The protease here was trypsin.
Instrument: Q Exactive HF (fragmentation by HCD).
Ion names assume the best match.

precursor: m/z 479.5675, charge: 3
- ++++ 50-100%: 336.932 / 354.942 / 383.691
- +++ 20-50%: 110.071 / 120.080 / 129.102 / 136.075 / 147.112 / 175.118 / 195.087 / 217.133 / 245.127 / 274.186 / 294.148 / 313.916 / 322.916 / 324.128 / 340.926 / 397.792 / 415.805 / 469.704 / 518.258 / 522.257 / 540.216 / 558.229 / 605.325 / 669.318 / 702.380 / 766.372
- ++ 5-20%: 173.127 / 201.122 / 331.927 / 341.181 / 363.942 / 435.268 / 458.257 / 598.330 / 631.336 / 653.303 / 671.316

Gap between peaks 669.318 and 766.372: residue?
It works out to 97.054, which fits proline (P) (residue mass 97.053).

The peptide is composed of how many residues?
The peptide is 12 residues long.

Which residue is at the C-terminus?
K (lysine).

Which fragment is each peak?
imm(H) = 110.071; imm(F) = 120.080; y1-H2O = 129.102; y1 = 147.112; b2 = 195.087; y2 = 294.148; b3 = 324.128; y6^2 = 383.691; y4-CH4SO = 458.257; y4 = 522.257; b5-H2O = 540.216; b5 = 558.229; y5-CH4SO = 605.325; b6-H2O = 653.303; y5 = 669.318; b6 = 671.316; y6-CH4SO = 702.380; y6 = 766.372

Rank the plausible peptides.
GHEFSIPFVEM(ox)K
Conf.: 0.99

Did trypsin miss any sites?
No.

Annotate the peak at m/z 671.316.
At m/z 671.316: b6, corresponding to the first 6 residues (GHEFSI), charge 1+.

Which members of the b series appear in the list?
b2, b3, b5 and b6.

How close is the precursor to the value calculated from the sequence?
Against the calculated m/z of 479.5675, the error is +0.1 ppm.